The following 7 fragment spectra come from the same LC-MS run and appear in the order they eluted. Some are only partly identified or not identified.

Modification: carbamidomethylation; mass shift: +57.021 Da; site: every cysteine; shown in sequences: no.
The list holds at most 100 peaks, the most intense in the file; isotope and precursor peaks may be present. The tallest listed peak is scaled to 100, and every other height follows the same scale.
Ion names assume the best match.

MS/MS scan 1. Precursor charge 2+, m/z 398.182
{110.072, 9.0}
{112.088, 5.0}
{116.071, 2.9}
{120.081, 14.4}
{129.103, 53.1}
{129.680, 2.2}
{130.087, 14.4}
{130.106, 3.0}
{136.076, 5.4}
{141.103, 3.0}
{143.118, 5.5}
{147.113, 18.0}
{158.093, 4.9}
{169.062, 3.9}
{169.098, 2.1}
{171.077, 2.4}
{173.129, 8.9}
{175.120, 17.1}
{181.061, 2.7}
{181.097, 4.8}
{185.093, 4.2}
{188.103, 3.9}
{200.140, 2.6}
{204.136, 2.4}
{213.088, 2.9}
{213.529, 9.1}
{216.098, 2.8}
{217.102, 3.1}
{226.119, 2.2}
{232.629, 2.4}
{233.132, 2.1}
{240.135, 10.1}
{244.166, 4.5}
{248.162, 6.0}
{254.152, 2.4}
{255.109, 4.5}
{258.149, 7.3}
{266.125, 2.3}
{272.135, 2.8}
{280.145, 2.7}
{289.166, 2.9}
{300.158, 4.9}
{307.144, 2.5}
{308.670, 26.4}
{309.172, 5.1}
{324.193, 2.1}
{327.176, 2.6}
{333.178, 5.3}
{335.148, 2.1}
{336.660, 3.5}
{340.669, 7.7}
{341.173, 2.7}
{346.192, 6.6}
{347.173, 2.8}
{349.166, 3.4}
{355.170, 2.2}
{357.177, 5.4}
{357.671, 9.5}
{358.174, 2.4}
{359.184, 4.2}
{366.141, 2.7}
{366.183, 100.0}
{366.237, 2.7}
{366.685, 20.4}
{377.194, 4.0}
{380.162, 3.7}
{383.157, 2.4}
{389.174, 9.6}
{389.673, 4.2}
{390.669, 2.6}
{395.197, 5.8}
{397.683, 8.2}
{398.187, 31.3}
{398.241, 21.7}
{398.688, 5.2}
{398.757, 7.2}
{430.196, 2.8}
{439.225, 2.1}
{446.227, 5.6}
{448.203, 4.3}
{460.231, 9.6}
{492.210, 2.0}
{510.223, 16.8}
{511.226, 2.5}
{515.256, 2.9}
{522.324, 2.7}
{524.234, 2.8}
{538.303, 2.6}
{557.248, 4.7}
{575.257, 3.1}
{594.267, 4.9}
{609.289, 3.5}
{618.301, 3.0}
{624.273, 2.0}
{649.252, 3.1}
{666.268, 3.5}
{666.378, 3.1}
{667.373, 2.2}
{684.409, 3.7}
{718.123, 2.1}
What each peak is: 129.10 -> y1-H2O+, 130.09 -> y1-NH3+, 130.11 -> y1-H2O+ iso1, 147.11 -> y1+, 169.06 -> b2-H2O+, 248.16 -> y2+, 258.15 -> a3+, 366.18 -> precursor-CH4SO++, 366.69 -> precursor-CH4SO++ iso1, 383.16 -> b4-H2O+, 389.17 -> precursor-H2O++, 389.67 -> precursor-H2O++ iso1, 395.20 -> y3+, 446.23 -> y4-CH4SO+, 492.21 -> y4-H2O+, 510.22 -> y4+, 511.23 -> y4+ iso1, 609.29 -> y5+, 649.25 -> b6+
Assignment: EGVDM[Oxidation]TK - probable, 85% / anything else - unlikely, 15%
Matched intensity: 41% | Bond coverage: 5 of 6 | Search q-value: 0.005

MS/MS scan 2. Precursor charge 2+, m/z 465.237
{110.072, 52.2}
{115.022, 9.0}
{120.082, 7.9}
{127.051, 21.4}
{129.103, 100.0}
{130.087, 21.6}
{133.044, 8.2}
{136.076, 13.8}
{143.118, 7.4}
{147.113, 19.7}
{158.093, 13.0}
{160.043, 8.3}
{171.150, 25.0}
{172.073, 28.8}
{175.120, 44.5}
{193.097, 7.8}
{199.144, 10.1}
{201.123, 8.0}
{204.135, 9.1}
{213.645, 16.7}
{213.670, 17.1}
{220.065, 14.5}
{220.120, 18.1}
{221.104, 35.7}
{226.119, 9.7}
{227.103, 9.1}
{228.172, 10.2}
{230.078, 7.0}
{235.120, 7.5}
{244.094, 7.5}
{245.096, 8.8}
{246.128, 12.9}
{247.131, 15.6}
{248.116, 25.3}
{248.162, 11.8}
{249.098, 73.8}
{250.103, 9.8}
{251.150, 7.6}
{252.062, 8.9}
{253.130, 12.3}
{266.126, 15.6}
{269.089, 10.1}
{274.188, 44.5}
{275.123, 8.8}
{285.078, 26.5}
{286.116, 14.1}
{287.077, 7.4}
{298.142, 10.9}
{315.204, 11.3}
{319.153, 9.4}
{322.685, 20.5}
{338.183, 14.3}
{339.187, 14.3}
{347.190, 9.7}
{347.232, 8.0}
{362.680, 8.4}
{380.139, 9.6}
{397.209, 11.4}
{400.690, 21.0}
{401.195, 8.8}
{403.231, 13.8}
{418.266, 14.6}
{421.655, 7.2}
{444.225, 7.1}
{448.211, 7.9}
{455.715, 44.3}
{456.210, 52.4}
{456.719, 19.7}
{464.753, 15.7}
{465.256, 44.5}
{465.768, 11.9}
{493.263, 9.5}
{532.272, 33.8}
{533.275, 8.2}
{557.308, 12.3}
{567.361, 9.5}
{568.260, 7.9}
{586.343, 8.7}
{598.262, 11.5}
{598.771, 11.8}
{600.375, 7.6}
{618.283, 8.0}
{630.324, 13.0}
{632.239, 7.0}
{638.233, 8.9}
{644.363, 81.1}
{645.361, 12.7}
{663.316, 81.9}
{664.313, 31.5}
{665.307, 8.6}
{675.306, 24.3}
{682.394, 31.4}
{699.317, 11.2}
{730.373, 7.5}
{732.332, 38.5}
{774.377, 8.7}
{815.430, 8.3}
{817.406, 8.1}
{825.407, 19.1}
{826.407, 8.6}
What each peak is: 129.10 -> y1-H2O+, 130.09 -> y1-NH3+, 147.11 -> y1+, 172.07 -> b2+, 201.12 -> y4-NH3++, 248.16 -> y2+, 269.09 -> b3-NH3+, 286.12 -> b3+, 322.69 -> y6++, 347.23 -> y3+, 418.27 -> y4+, 644.36 -> y6+, 645.36 -> y6+ iso1, 815.43 -> y8+
Assignment: NGNPEAVTK - confident, 98%
Matched intensity: 20% | Bond coverage: 7 of 8 | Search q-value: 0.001

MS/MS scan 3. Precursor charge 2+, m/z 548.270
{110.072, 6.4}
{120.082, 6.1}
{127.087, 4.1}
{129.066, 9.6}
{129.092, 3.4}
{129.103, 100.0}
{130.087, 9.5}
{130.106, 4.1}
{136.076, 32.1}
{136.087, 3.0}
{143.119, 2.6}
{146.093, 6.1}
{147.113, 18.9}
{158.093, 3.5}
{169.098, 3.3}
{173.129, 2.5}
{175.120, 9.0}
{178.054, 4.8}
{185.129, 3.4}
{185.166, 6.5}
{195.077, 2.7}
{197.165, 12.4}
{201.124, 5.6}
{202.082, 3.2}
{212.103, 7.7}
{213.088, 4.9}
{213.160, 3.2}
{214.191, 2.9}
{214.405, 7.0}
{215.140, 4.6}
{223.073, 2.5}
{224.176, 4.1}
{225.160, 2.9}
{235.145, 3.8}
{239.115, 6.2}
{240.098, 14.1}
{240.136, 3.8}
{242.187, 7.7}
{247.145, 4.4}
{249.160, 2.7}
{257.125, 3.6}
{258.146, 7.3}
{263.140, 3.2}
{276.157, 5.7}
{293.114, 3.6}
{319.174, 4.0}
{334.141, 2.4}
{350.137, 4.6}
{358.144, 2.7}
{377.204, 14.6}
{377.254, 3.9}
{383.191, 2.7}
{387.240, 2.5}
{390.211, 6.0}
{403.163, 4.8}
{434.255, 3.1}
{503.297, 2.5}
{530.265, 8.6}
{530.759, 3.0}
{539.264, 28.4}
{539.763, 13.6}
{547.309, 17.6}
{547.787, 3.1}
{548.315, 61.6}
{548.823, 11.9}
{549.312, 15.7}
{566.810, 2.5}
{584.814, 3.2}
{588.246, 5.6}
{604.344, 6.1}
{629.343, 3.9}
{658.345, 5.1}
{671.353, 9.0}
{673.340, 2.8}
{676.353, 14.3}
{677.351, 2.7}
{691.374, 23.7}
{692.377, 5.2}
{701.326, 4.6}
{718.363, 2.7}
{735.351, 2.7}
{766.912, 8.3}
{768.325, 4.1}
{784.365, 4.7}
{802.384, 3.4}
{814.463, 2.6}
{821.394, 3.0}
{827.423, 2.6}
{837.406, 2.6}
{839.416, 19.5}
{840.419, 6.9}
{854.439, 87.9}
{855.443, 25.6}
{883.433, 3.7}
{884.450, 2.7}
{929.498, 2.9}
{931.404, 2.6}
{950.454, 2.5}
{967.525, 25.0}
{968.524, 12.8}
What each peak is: 129.10 -> y1-H2O+, 130.09 -> y1-NH3+, 130.11 -> y1-H2O+ iso1, 136.08 -> immonium Y, 147.11 -> y1+, 239.12 -> b2-H2O+, 240.10 -> b2-NH3+, 257.13 -> b2+, 258.15 -> y2-H2O+, 276.16 -> y2+, 350.14 -> int. YEG, 377.20 -> y3+, 403.16 -> b3-NH3+, 539.26 -> precursor-H2O++, 539.76 -> precursor-H2O++ iso1, 588.25 -> b5-H2O+, 658.35 -> y6-H2O+, 676.35 -> y6+, 677.35 -> y6+ iso1, 701.33 -> b6-H2O+, 839.42 -> y7+, 840.42 -> y7+ iso1, 950.45 -> y8-NH3+
Assignment: QQYEGITEK - probable, 90%
Matched intensity: 36% | Bond coverage: 5 of 8 | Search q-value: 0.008
Further peaks fit a co-eluting peptide: KIYSTLAGSR/2 at m/z 548.31, with 175.12 -> y1+, 242.19 -> b2+, 319.17 -> y3+, 390.21 -> y4+, 503.30 -> y5+, 604.34 -> y6+, 691.37 -> y7+, 854.44 -> y8+, 967.53 -> y9+

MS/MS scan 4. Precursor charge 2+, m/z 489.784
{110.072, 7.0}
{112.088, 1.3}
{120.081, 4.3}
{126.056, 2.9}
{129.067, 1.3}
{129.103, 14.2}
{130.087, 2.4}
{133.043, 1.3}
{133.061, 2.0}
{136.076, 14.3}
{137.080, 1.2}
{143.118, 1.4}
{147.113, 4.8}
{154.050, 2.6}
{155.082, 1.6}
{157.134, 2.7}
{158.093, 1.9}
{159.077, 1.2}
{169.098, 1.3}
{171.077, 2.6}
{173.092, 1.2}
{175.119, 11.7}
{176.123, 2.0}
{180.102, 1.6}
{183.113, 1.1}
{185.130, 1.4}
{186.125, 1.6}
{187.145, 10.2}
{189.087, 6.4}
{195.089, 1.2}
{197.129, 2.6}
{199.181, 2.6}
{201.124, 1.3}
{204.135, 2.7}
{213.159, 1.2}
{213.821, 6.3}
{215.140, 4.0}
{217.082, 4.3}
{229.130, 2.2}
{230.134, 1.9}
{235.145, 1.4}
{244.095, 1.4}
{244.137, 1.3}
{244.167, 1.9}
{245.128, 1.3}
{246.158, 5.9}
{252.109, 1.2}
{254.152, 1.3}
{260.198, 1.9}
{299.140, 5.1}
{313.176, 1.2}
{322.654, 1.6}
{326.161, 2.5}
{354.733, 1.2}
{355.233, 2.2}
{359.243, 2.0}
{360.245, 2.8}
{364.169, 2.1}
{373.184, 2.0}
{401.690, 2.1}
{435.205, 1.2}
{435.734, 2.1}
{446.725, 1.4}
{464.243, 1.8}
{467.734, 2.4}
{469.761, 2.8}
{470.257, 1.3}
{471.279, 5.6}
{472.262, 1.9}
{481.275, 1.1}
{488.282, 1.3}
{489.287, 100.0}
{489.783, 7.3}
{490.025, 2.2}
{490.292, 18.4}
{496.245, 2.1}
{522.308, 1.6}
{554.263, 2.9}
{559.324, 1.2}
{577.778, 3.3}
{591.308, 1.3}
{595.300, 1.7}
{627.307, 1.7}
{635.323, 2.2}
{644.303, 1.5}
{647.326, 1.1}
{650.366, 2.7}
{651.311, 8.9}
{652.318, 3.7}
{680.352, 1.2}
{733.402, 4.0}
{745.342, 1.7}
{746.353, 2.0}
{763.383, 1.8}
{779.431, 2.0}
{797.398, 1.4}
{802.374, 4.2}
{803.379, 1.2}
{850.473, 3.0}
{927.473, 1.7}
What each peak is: 120.08 -> immonium F, 129.10 -> y1-H2O+, 130.09 -> y1-NH3+, 147.11 -> y1+, 183.11 -> b2-NH3+, 186.13 -> y2-H2O+, 204.14 -> y2+, 481.28 -> precursor-NH3++, 489.78 -> precursor++, 680.35 -> y6+, 779.43 -> y7+, 850.47 -> y8+
Assignment: KAVSFLEGK - probable, 85% / anything else - unlikely, 15%
Matched intensity: 12% | Bond coverage: 5 of 8 | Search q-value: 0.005

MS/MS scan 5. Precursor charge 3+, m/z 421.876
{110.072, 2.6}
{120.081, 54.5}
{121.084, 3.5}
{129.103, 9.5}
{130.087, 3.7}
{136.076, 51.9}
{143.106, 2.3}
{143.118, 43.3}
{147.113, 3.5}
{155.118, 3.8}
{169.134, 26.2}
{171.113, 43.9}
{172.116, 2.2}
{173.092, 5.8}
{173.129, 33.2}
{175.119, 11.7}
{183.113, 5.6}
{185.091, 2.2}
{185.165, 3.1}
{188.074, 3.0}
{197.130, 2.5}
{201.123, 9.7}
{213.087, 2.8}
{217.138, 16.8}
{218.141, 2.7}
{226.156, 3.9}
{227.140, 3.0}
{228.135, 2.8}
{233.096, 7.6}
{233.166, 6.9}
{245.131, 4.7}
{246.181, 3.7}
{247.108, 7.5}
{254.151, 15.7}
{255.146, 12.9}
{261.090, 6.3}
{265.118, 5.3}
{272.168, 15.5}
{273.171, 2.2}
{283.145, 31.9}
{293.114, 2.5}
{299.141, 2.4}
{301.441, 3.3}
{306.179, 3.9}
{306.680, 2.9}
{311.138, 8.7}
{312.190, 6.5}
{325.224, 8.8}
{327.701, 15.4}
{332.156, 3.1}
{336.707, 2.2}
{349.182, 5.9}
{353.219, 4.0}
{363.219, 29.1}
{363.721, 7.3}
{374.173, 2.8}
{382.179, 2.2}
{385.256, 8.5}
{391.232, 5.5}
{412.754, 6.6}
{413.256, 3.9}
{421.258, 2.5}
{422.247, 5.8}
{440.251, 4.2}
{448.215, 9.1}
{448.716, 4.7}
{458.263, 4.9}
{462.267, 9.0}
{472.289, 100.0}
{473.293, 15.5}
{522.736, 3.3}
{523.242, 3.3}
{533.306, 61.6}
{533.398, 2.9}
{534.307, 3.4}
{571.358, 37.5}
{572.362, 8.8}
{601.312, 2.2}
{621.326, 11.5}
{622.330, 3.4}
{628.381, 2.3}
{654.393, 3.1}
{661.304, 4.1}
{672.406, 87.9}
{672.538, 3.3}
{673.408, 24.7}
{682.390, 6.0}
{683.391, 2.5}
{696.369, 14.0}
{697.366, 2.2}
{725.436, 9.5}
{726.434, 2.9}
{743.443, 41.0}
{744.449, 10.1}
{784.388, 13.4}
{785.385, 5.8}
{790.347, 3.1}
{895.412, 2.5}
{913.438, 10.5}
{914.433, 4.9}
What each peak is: 110.07 -> immonium H, 120.08 -> immonium F, 121.08 -> immonium F iso1, 136.08 -> immonium Y, 175.12 -> y1+, 233.17 -> a2+, 661.30 -> y5+, 790.35 -> y6+
Assignment: FLVNEGYEHR - possible, 45% / anything else - possible, 55%
Further peaks fit a co-eluting peptide: VATVSLPR/2 at m/z 421.76, with 171.11 -> b2+, 385.26 -> y3+, 458.26 -> b5+, 472.29 -> y4+, 571.36 -> y5+, 672.41 -> y6+, 743.44 -> y7+

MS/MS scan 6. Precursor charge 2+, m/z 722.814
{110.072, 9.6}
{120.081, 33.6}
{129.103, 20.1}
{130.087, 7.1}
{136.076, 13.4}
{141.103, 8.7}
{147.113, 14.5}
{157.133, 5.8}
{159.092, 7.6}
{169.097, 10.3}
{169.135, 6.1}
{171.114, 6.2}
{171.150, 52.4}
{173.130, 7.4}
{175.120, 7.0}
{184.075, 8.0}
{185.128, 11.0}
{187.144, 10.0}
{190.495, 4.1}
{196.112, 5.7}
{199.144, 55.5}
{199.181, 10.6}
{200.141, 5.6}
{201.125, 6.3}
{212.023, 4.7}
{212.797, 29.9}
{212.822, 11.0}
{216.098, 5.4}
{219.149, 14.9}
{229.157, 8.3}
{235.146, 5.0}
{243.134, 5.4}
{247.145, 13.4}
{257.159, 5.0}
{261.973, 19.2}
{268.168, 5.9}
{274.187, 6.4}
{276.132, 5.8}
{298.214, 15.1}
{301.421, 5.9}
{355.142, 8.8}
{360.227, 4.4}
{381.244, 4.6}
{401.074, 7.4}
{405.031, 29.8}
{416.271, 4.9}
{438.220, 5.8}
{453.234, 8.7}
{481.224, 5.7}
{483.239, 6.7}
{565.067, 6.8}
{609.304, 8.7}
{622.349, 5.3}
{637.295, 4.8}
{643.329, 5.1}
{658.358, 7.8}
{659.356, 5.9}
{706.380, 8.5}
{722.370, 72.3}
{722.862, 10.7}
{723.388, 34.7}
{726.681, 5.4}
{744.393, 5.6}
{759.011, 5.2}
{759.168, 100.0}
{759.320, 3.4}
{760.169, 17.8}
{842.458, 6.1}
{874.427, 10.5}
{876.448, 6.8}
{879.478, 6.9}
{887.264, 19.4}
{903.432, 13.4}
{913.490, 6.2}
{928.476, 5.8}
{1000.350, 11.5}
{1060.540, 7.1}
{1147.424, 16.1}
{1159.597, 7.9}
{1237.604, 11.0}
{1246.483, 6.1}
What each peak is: none made
Assignment: none found

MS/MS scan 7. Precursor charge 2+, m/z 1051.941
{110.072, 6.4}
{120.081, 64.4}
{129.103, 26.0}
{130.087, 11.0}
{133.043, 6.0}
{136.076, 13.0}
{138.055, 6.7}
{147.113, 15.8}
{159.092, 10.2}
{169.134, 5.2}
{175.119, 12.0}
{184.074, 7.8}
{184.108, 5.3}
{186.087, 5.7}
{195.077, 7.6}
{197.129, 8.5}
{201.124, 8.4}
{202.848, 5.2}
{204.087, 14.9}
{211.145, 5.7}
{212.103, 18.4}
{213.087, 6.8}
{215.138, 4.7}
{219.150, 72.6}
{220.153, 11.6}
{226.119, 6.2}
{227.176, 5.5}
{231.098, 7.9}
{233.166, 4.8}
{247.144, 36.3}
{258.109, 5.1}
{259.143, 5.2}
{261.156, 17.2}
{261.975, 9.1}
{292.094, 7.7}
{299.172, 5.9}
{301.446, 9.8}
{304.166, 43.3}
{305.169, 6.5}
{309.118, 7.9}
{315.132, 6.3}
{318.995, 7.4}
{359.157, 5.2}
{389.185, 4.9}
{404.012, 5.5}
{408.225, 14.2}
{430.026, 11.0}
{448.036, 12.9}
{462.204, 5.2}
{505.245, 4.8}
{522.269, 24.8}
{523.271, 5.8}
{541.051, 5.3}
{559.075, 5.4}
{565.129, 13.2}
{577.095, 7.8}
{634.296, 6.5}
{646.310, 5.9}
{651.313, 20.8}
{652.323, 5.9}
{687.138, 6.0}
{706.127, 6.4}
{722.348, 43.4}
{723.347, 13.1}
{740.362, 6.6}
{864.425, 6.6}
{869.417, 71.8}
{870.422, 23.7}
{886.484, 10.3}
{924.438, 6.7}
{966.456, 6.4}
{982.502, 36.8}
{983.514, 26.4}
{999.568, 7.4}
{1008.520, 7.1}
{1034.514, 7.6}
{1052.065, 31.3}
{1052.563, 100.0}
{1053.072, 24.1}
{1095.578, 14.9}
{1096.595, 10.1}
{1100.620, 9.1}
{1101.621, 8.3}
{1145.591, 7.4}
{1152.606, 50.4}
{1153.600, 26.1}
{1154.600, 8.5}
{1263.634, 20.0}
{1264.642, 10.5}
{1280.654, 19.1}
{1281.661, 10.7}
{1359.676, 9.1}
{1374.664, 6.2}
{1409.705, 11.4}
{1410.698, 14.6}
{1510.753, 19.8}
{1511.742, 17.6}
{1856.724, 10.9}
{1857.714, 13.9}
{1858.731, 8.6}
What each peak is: none made
Assignment: none found

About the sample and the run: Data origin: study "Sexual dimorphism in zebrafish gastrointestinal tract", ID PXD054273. organism=Danio rerio. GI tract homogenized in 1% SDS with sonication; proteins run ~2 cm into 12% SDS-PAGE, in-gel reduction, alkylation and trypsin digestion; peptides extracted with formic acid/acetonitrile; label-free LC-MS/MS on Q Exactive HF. Sample details: material: gastrointestinal tract. For digestion, trypsin was used. Fragment spectra were generated by HCD and measured on Q Exactive HF.